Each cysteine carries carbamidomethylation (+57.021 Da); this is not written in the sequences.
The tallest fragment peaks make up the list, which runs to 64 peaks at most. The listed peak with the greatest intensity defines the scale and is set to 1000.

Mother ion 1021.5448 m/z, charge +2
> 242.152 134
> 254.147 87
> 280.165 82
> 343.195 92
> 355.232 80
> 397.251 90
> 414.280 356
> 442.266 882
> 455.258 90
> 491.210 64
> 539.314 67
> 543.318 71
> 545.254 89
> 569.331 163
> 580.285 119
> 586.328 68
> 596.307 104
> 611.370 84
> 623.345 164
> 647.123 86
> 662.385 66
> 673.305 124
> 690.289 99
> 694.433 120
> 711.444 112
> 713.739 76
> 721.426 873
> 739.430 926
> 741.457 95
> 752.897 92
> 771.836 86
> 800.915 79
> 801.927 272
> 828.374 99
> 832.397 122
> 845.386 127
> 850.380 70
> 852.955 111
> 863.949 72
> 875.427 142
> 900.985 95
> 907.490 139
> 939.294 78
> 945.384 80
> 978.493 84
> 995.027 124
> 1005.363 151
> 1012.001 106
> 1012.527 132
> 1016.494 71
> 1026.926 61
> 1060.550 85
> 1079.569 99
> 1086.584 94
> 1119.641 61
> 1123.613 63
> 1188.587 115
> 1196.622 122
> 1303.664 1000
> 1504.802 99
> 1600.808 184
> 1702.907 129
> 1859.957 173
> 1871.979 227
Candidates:
* GIAVTPSIPEVQQEFASLR: 35%
Peaks accounted for: 1303.66 = y11+; 739.43 = b8+; 442.27 = b5+; 721.43 = b8-H2O+; 1871.98 = y17+; 1600.81 = y14+; 242.15 = b3+; 1012.53 = parent-H2O++; 1188.59 = y10-H2O+; 900.99 = y16++; 1060.55 = y9-NH3+; 978.49 = y8+; 800.92 = y14++; 539.31 = b6+

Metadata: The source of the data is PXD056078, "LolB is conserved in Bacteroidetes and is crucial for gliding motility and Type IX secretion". Source species: Flavobacterium johnsoniae. Digestion: trypsin. The instrument was timsTOF Pro.